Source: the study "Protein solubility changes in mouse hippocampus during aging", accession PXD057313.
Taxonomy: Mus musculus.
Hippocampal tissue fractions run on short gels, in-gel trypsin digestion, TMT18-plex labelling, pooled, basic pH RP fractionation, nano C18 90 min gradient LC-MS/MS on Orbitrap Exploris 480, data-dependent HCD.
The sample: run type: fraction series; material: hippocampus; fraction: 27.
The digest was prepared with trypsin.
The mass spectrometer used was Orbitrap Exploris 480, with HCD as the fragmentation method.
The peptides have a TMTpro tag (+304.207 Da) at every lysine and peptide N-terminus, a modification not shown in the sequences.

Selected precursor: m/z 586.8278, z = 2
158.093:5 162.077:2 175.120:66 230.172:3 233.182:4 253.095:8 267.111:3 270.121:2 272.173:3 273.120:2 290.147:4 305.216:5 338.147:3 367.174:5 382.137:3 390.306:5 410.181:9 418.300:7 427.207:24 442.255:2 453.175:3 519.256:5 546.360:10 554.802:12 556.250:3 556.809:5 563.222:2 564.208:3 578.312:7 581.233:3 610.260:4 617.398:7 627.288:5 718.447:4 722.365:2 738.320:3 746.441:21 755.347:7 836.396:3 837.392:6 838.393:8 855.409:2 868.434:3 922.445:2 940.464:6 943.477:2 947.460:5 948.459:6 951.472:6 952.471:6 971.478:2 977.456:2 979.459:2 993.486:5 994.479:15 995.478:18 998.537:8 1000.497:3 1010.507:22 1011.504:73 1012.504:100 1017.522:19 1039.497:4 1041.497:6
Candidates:
#1 LQAEHDR, probable, 90%
Modified residues: only the fixed ones
Chemical formula: C43[13C]7H82N14[15N]2O16
Error: +11.9 ppm
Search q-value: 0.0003
Source protein: ERC protein 2 (Erc2, Q6PH08)
Taxon: Mus musculus
Order not shown by the fragments: none
Interpreted peaks:
158.093 5 y1-NH3
162.077 2 ?
175.120 66 y1
230.172 3 ?
233.182 4 ?
253.095 8 ?
267.111 3 ?
270.121 2 ?
272.173 3 ?
273.120 2 y2-NH3
290.147 4 y2
305.216 5 intact tag
338.147 3 internal-AEH
367.174 5 ?
382.137 3 internal-EHD
390.306 5 a1
410.181 9 y3-NH3
418.300 7 b1
427.207 24 y3
442.255 2 b5^2
453.175 3 internal-AEHD
519.256 5 ?
546.360 10 b2
554.802 12 ?
556.250 3 y4
556.809 5 ?
563.222 2 ?
564.208 3 ?
578.312 7 precursor-NH3^2
581.233 3 ?
610.260 4 y5-NH3
617.398 7 b3
627.288 5 y5
718.447 4 a4
722.365 2 ?
738.320 3 y6-NH3
746.441 21 b4
755.347 7 y6
836.396 3 ?
837.392 6 ?
838.393 8 ?
855.409 2 ?
868.434 3 ?
922.445 2 ?
940.464 6 ?
943.477 2 ?
947.460 5 ?
948.459 6 ?
951.472 6 ?
952.471 6 ?
971.478 2 ?
977.456 2 ?
979.459 2 ?
993.486 5 ?
994.479 15 ?
995.478 18 ?
998.537 8 b6
1000.497 3 ?
1010.507 22 ?
1011.504 73 ?
1012.504 100 ?
1017.522 19 ?
1039.497 4 ?
1041.497 6 ?